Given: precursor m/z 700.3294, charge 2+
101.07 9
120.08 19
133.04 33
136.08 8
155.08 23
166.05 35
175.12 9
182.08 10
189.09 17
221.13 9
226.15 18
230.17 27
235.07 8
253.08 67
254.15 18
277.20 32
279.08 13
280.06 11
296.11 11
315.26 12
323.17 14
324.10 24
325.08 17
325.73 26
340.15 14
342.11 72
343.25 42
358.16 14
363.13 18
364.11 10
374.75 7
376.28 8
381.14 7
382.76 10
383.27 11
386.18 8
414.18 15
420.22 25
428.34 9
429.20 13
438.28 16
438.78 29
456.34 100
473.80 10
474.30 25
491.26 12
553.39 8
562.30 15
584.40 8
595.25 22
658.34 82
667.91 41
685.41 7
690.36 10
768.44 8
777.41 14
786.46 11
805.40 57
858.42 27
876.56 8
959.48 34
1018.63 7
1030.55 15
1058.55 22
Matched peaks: b4 (658.34) | y2 (342.11) | b5 (805.40) | b7 (959.48) | imm(C(cam)) (133.04) | cleaved tag (230.17) | y2-H2O (324.10) | b8 (1058.55) | y5 (595.25) | imm(F) (120.08) | internal PGV (254.15) | internal PGVC(cam) (414.18) | a8 (1030.55) | a5 (777.41) | y1 (182.08) | imm(Q) (101.07) | imm(Y) (136.08)
Leading candidate: (tmt)-ANQDFPGVC(cam)Y
Match confidence: very high, 99%
Mods: a TMT 6/10/11-plex tag on the N-terminus and carbamidomethylation on C9
Molecular formula: C59[13C]4H91N14[15N]O19S
Precursor mass error: +0.1 ppm
Share of listed intensity explained: 36%
Bond coverage: 5 of 9
Organism: Oceanidesulfovibrio marinus
Measured neutral mass: 1398.644 Da

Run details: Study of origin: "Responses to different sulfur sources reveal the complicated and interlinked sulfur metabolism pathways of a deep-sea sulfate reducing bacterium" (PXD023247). Sample organism: Oceanidesulfovibrio marinus. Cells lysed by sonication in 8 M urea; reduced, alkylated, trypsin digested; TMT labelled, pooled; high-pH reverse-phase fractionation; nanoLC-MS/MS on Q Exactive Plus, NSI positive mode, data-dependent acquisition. Experimental condition: run type: fraction series; strain: CS1; material: cells. The proteins underwent trypsin digestion. Mass spectrometer: Q Exactive Plus. Fragmentation method: HCD.